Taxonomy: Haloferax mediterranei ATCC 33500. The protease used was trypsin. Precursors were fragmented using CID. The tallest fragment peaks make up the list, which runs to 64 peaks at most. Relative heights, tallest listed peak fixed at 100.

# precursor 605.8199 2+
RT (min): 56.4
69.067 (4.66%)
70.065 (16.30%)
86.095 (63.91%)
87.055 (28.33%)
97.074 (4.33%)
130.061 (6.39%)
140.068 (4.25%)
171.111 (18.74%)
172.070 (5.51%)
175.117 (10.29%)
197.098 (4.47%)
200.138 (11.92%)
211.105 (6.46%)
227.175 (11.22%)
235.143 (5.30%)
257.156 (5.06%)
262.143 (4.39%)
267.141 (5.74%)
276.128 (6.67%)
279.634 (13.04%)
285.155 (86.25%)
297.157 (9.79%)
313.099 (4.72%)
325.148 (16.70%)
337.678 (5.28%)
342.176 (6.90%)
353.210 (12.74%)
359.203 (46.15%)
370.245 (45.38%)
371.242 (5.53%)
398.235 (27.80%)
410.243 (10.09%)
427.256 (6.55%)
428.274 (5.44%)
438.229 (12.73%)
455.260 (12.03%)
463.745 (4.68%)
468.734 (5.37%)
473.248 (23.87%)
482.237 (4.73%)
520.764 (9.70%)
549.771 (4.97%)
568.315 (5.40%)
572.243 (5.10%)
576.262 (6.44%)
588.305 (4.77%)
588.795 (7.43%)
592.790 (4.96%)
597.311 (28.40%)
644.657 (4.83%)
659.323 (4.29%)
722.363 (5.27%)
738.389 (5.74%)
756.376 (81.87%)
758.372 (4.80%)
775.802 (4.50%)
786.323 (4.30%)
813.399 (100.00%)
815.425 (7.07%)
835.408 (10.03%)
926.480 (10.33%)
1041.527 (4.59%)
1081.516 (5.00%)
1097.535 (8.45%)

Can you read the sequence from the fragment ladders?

Precursor m/z 605.8199 at 2+ works out to 1209.625 Da neutral mass.

Take water plus a proton (19.018) as the start and read the y series from the C-terminus:
y1 175.117: +156.099 = R
y3 359.203: +184.086 = a gap, perhaps P + S
y4 473.248: +114.045 = N
y5 659.323: +186.075 = W
y6 756.376: +97.053 = P
y7 813.399: +57.023 = G
y8 926.480: +113.081 = L/I
y10 1097.535: +171.055 = a gap, perhaps G + N
From the end of the y ladder to the whole peptide (MH+): 113.10 = L/I

b ladder as read from the N-terminus, with a proton (1.007) as the base:
b2 171.111: +170.104 = a gap, perhaps A + V, or G + L/I
b3 285.155: +114.044 = N
b4 398.235: +113.080 = L/I
b5 455.260: +57.025 = G
b7 738.389: +283.129 = a gap, perhaps P + W

Between the cleavages of b 171.111 and y 1097.535, by the precursor mass: 57.01 = G

These steps get as far as LGNLGPWN<184.086>R, leaving the gaps open. L = Leu or Ile.

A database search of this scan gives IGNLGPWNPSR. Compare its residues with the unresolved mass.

PS weighs 184.085, for the gap of 184.086.
The whole peptide comes to 1209.625 Da, against 1209.625 measured.

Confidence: high
Peak identities:
y7: 813.399
b3: 285.155
y6: 756.376
imm L/I: 86.095
y3: 359.203
a4: 370.245
parent-NH3++: 597.311
imm N: 87.055
b4: 398.235
y4: 473.248
b2: 171.111
imm P: 70.065
b5-NH3: 438.229
b5: 455.260
y8: 926.480
y1: 175.117
b8-NH3: 835.408
y9++: 520.764
y10: 1097.535
y3-NH3: 342.176
b3-H2O: 267.141
b7: 738.389
int(GN): 172.070
a3: 257.156
y8++: 463.745
y5: 659.323